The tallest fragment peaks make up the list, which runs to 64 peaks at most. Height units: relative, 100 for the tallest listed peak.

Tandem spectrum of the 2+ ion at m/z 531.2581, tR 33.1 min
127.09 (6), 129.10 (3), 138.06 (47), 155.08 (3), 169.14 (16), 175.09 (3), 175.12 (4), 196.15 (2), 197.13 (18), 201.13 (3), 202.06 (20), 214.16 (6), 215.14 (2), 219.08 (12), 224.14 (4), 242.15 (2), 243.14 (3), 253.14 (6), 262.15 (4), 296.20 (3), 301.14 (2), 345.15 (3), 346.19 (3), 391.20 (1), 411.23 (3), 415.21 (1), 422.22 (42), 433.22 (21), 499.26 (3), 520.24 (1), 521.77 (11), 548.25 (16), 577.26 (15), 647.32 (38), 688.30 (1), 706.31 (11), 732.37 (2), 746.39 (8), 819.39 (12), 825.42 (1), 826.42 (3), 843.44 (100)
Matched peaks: y1 +R (175.12); y3 +GN (346.19); y4 +S (433.22); y5 +D (548.25); y6 +V (647.32); y7 +V (746.39); y8 +P (843.44); y8 2+ (422.22); b2 +AM(+15.99) (219.08); b4 +PV (415.21); y8-H2O (825.42); y8-NH3 (826.42); b2-CH4SO (155.08); precursor-CH4SO 2+ (499.26); int PV-CO (169.14); int PV (197.13); int PVV (296.20); int PVVD (411.23)
Assignment: AM(+15.99)PVVDSGNR (99%)
Mods: oxidation on M2 | Calculated monoisotopic mass: 1060.4971 Da | Precursor mass error: +4.2 ppm | Intensity explained: 63% | Observed mass: 1060.502 Da

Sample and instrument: The sample originates from Homo sapiens. Fragmentation | HCD.